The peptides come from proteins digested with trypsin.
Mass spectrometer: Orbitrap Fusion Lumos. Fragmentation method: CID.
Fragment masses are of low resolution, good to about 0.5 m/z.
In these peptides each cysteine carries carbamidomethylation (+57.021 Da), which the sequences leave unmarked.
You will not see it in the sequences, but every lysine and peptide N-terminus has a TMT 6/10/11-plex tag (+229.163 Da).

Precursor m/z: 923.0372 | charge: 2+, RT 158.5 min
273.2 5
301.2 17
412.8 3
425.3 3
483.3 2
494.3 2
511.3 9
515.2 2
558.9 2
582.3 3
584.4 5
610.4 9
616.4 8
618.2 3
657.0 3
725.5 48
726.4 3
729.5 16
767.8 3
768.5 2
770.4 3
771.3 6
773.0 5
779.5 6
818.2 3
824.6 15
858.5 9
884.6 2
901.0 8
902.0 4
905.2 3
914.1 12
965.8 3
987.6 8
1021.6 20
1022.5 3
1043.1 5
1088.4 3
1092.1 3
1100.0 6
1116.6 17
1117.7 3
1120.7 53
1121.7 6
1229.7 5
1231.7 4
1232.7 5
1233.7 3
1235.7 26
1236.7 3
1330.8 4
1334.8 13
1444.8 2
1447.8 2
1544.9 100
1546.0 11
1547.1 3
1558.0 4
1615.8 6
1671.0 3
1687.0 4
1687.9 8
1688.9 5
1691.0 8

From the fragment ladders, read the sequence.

The precursor ion (m/z 923.0372, charge 2+) has a neutral mass of 1844.060 Da.

y series from the C-terminal end, starting value H2O + H+ (19.018):
y 515.2: +496.2 = an unread stretch
y 616.4: +101.2 = T
y 729.5: +113.1 = L/I
y 858.5: +129.0 = E
y 1021.6: +163.1 = Y
y 1120.7: +99.1 = V
y 1235.7: +115.0 = D
y 1334.8: +99.1 = V
y 1447.8: +113.0 = L/I
y 1544.9: +97.1 = P
Between the last y ion and the whole peptide (MH+): 300.2 = A with the terminal +229.16

Here is the b series, read from the N-terminus and starting from a proton (1.007):
b1 301.2: +300.2 = A with the terminal +229.16
b3 511.3: +210.1 = maybe L/I + P; order not shown
b4 610.4: +99.1 = V
b5 725.5: +115.1 = D
b6 824.6: +99.1 = V
b7 987.6: +163.0 = Y
b8 1116.6: +129.0 = E
b9 1229.7: +113.1 = L/I
b10 1330.8: +101.1 = T
b11 1444.8: +114.0 = N
b12 1558.0: +113.2 = L/I
b13 1671.0: +113.0 = L/I
Between the last b ion and the whole peptide (MH+ - H2O): 156.1 = R

It matches APLVDVYELTNLLR, which is 1844.061 Da by calculation. The mass differences alone cannot distinguish L from I.

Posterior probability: 0.99
Explained peaks:
1544.9	y13
1120.7	y9
725.5	b5
1235.7	y10
1021.6	y8
301.2	b1
1116.6	b8
729.5	y6
824.6	b6
1334.8	y11
914.1	parent-H2O^2
1546.0	y13 13C
858.5	y7
610.4	b4
511.3	b3
616.4	y5
987.6	b7
1121.7	y9 13C
273.2	a1
1229.7	b9
773.0	y13^2
1558.0	b12
1330.8	b10
1236.7	y10 13C
1117.7	b8 13C
1671.0	b13
1022.5	y8 13C
726.4	b5 13C
515.2	y4
1447.8	y12
483.3	a3
1444.8	b11